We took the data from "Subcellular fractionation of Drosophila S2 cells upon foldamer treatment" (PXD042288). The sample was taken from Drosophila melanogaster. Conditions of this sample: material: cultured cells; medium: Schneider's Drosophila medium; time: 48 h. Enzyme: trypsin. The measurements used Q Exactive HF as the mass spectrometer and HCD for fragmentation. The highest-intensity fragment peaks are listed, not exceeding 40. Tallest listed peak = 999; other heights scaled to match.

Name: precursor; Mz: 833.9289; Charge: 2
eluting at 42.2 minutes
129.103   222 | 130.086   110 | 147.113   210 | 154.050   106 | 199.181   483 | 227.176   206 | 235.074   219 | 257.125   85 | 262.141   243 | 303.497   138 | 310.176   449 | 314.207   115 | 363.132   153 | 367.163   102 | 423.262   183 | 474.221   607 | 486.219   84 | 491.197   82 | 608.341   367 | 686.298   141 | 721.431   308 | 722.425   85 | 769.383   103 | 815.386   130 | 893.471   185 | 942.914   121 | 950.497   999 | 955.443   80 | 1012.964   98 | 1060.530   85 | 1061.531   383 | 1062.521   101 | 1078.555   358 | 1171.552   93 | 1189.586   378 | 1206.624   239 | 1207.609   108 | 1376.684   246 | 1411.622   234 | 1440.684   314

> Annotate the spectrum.
mz,ion
147.113,y1
310.176,y2
423.262,y3
608.341,y5
721.431,y6
893.471,y8
950.497,y9
1078.555,y10
1206.624,y11
1440.684,y13
227.176,b2
314.207,b3
129.103,y1-18
130.086,y1-17
1061.531,y10-17
1189.586,y11-17
1376.684,y13-64
199.181,a2
235.074,int(SM(ox))
257.125,int(QQ)
363.132,int(SM(ox)Q)
491.197,int(SM(ox)QQ)

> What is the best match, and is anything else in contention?
1. IISM(ox)QQGGDLGQIYK (prob. 99%)

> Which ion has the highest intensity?
The signal at m/z 950.497 corresponds to y9, namely the last 9 residues (GGDLGQIYK), charge 1+.

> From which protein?
Arginine kinase 1 (Argk1, P48610), residues 230 to 244.

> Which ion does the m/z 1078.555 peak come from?
The peak at m/z 1078.555 belongs to y10, i.e. the last 10 residues (QGGDLGQIYK), charge 1+.